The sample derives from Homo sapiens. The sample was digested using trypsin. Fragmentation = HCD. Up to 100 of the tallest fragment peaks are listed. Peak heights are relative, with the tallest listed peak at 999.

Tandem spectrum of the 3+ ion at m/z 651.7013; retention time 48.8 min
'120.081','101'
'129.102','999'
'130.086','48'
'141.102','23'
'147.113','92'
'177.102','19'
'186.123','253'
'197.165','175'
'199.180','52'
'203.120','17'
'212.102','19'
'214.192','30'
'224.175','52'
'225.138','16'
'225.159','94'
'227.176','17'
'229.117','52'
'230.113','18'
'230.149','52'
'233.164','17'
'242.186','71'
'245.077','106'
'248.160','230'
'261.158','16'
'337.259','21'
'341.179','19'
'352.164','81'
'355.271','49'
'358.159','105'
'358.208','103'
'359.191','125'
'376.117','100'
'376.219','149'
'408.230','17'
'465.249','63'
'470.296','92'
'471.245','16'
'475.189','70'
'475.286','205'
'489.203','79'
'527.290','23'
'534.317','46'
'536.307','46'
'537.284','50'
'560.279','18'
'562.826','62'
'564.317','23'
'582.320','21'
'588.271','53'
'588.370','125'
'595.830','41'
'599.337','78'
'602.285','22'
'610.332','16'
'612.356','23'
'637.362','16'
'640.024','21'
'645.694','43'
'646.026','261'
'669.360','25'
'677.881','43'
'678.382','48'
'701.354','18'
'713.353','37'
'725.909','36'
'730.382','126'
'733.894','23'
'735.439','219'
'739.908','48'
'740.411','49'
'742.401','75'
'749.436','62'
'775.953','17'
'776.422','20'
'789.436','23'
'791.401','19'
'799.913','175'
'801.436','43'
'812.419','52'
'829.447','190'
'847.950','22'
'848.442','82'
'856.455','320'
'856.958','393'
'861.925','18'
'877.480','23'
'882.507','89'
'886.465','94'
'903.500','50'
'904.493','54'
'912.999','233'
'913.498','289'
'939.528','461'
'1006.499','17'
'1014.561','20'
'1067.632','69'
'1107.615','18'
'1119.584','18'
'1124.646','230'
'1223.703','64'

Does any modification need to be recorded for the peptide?
Negative.

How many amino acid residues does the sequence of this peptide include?
The peptide has 17 residues.

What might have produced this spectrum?
KLIDEMVGKGFFLVQTK (99%)

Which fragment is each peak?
[(147.113, "y1"), (248.160, "y2"), (376.219, "y3"), (475.286, "y4"), (588.370, "y5"), (735.439, "y6"), (882.507, "y7"), (939.528, "y8"), (1067.632, "y9"), (534.317, "y9++"), (1124.646, "y10"), (562.826, "y10++"), (1223.703, "y11"), (612.356, "y11++"), (677.881, "y12++"), (742.401, "y13++"), (799.913, "y14++"), (856.455, "y15++"), (912.999, "y16++"), (242.186, "b2"), (355.271, "b3"), (470.296, "b4"), (599.337, "b5"), (730.382, "b6"), (829.447, "b7"), (886.465, "b8"), (1014.561, "b9"), (739.908, "b13++"), (789.436, "b14++"), (129.102, "y1-H2O"), (130.086, "y1-NH3"), (230.149, "y2-H2O"), (358.208, "y3-H2O"), (359.191, "y3-NH3"), (1107.615, "y10-NH3"), (669.360, "y12-NH3++"), (733.894, "y13-NH3++"), (791.401, "y14-NH3++"), (847.950, "y15-NH3++"), (904.493, "y16-NH3++"), (224.175, "b2-H2O"), (225.159, "b2-NH3"), (337.259, "b3-H2O"), (713.353, "b6-NH3"), (812.419, "b7-NH3"), (527.290, "b10-H2O++"), (214.192, "a2"), (645.694, "prec-H2O+++"), (646.026, "prec-NH3+++"), (186.123, "GK internal"), (199.180, "LI-CO internal"), (212.102, "QT-H2O internal"), (227.176, "LI internal"), (229.117, "ID internal"), (230.113, "QT internal"), (233.164, "FL-CO internal"), (245.077, "DE internal"), (261.158, "FL internal"), (352.164, "GFF internal"), (358.159, "IDE internal"), (376.117, "DEM internal"), (408.230, "FFL internal"), (465.249, "GFFL internal"), (471.245, "LIDE internal"), (489.203, "IDEM internal"), (120.081, "F immonium"), (678.382, "y12++ 13C"), (740.411, "b13++ 13C"), (856.958, "y15++ 13C"), (913.498, "y16++ 13C")]

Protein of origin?
Protein XRP2 (RP2, O75695), residues 252 to 268.

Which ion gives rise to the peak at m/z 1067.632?
m/z 1067.632 is y9: the last 9 residues (KGFFLVQTK), charge 1+.

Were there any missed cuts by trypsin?
Cleavage did not occur after K1 and K9; the total is 2.